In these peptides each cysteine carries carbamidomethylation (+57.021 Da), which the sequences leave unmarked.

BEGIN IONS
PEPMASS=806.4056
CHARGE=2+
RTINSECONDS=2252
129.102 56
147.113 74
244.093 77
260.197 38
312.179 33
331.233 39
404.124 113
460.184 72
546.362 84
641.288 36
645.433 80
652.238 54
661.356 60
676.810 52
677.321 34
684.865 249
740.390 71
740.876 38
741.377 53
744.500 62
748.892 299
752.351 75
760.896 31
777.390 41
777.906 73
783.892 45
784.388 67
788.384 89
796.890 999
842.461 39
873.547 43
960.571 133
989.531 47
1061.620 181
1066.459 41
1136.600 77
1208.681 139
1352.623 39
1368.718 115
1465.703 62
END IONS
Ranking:
1) DQCFTSEVVSKALK, 0.99
Modifications: only the fixed ones | Calculated mass: 1610.7974 Da | Error: -0.5 ppm | Neutral mass: 1610.797 Da | Stretches of unproven order: S10-K11
Assigned peaks: 129.102: y1-H2O | 147.113: y1 | 244.093: b2 | 260.197: y2 | 331.233: y3 | 404.124: b3 | 546.362: y5 | 641.288: b11++ | 645.433: y6 | 652.238: b5 | 676.810: b12++ | 684.865: y12++ | 744.500: y7 | 748.892: y13++ | 873.547: y8 | 960.571: y9 | 1061.620: y10 | 1066.459: b9 | 1208.681: y11 | 1352.623: b12 | 1368.718: y12 | 1465.703: b13

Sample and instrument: Sample details: run type: standard. The method of fragmentation was HCD. The sample consists of synthetic peptides.